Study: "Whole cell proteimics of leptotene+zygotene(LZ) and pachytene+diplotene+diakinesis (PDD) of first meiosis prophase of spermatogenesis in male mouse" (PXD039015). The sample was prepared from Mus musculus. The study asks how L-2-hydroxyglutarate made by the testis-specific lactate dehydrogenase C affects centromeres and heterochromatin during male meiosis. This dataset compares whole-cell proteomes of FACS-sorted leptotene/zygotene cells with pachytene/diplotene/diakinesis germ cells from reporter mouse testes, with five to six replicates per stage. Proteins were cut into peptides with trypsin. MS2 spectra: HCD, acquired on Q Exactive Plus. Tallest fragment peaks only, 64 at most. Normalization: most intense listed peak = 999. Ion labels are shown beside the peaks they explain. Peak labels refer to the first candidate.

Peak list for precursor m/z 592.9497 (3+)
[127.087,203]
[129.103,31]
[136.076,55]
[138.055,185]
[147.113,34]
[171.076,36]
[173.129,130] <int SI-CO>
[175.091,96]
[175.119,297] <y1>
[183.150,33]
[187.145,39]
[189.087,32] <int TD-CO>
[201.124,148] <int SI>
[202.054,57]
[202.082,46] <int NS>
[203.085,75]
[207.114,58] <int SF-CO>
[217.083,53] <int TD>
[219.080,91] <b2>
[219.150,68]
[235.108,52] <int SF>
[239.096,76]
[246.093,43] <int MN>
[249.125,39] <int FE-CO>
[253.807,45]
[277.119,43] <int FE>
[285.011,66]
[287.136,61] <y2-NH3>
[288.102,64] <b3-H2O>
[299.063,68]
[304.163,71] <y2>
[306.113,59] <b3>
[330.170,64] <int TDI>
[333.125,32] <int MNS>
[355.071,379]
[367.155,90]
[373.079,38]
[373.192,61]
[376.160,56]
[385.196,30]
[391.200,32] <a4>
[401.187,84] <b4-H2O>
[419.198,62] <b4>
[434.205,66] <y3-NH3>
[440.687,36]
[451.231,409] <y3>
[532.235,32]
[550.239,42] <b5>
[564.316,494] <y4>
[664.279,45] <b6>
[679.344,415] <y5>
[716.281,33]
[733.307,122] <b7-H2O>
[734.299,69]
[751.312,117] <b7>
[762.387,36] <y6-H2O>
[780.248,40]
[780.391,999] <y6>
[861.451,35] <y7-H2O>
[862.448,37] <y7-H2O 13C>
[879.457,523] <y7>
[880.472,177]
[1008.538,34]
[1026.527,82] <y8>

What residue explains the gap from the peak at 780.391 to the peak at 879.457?
Gap 99.066: valine (V), residue mass 99.068.

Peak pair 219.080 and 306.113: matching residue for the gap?
Gap 87.033: serine (S), residue mass 87.032.

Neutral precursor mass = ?
The expression (m/z − 1.00728) × 3 evaluates to 1775.827 Da.

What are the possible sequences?
AM(+15.99)SIMNSFVTDIFER 99%

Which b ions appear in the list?
b2, b3, b4, b5, b6 and b7.

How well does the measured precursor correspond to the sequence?
Calculation gives m/z 592.9480, hence an error of +2.8 ppm.

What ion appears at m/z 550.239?
m/z 550.239 is labelled b5, which refers to the first 5 residues (AMSIM), charge 1+.

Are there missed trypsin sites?
Missed sites: 0.